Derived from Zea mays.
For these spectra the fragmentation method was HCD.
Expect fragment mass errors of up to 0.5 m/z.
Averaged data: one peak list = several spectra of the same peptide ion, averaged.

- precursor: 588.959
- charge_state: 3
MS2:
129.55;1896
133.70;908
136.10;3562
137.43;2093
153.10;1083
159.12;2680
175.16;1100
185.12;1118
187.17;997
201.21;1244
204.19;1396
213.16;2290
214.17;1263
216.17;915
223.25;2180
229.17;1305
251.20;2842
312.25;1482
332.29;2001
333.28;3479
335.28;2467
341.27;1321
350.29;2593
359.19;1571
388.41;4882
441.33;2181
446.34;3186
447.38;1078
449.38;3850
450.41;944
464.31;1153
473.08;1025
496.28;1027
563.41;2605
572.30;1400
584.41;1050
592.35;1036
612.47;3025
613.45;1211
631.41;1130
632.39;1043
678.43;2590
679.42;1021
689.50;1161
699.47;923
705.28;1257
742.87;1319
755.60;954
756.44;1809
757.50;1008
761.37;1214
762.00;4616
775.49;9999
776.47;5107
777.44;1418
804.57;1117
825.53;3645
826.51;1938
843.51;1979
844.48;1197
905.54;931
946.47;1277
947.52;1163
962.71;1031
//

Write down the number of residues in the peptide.
Peptide length = 16 residues.

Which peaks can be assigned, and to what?
y2 +GK	204.19
y3 +M	335.28
y4 +E	464.31
y5 +V	563.41
y6 +D	678.43
y7 +P	775.49
y7^2	388.41
b2 +HI	251.20
b3 +V	350.29
b4 +V	449.38
b5 +Y	612.47
b6 +S	699.47
b7 +G	756.44
b8 +S	843.51
y2-NH3	187.17
y4-H2O	446.34
y8-NH3	905.54
b3-H2O	332.29
b8-H2O	825.53
a2	223.25
a5	584.41
imm. Y	136.10
y4-H2O 13C	447.38
b4 13C	450.41
b5 13C	613.45
y6 13C	679.42
b7 13C	757.50
y7 13C	776.47
b8-H2O 13C	826.51
b8 13C	844.48

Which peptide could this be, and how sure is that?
{"HIVVYSGSFPDVEMGK": "99%"}

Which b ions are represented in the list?
b2, b3, b4, b5, b6, b7 and b8.

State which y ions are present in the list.
y2, y3, y4, y5, y6 and y7.

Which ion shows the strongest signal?
mz=775.49; ion=y7; description=the last 7 residues (PDVEMGK), charge 1+

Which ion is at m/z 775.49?
m/z 775.49 is assigned as y7, that is, the last 7 residues (PDVEMGK), charge 1+.